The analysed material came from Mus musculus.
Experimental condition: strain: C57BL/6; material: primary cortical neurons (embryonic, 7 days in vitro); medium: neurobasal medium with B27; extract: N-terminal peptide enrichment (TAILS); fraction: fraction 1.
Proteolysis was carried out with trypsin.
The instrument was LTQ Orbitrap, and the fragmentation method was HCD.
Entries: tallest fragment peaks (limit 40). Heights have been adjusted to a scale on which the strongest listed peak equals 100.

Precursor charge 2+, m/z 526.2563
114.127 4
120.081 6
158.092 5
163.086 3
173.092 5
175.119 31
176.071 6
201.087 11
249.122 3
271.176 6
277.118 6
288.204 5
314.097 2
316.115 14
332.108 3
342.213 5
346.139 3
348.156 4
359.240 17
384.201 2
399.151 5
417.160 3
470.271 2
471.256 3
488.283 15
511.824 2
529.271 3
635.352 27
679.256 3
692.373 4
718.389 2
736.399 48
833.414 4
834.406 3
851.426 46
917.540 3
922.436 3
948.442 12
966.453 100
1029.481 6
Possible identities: unknown
Observed mass: 1050.498 Da